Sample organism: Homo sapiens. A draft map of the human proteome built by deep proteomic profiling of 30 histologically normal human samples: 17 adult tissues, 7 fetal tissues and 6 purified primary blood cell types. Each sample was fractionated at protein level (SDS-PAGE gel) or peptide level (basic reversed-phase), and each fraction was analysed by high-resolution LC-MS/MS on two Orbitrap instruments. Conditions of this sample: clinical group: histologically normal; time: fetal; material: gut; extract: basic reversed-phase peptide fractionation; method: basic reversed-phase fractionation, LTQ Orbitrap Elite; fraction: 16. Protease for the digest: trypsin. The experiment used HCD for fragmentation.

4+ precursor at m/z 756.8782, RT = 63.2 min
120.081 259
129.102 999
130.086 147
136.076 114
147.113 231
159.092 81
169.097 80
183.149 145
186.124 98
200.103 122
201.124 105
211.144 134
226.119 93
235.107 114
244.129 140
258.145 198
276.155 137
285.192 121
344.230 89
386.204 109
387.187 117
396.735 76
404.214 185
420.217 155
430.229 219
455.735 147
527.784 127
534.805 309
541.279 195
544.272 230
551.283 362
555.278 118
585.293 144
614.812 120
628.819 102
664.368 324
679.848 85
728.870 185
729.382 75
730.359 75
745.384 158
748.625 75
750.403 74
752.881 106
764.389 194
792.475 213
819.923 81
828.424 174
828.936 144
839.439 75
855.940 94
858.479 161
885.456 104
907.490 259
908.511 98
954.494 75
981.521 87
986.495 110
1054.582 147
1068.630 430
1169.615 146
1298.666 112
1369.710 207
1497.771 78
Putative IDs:
* KGVSGDWKNHFTVAQAEDFDKLFQEK - confident, 99%
Precursor mass error: +2.0 ppm
From protein: Sulfotransferase 2A1 (SULT2A1, Q06520)
Neutral mass: 3023.484 Da
Order not fixed by the main ion series: K1-G2, S4-D6, K8-H10, T12-V13, A16-E17
Ions assigned:
m/z 120.081: immonium F
m/z 129.102: y(1)-H2O
m/z 130.086: y(1)-NH3
m/z 147.113: y(1)
m/z 159.092: immonium W
m/z 169.097: b(2)-NH3
m/z 186.124: b(2)
m/z 200.103: int AQ
m/z 201.124: int TV
m/z 244.129: int DK
m/z 258.145: y(2)-H2O
m/z 276.155: y(2)
m/z 285.192: b(3)
m/z 386.204: y(3)-H2O
m/z 387.187: y(3)-NH3
m/z 396.735: y(6)(2+)
m/z 404.214: y(3)
m/z 527.784: y(8)(2+)
m/z 544.272: b(6)
m/z 551.283: y(4)
m/z 555.278: b(10)(2+)
m/z 585.293: y(9)(2+)
m/z 628.819: b(11)(2+)
m/z 664.368: y(5)
m/z 728.870: b(13)(2+)
m/z 730.359: b(7)
m/z 764.389: b(14)(2+)
m/z 828.424: b(15)(2+)
m/z 907.490: y(7)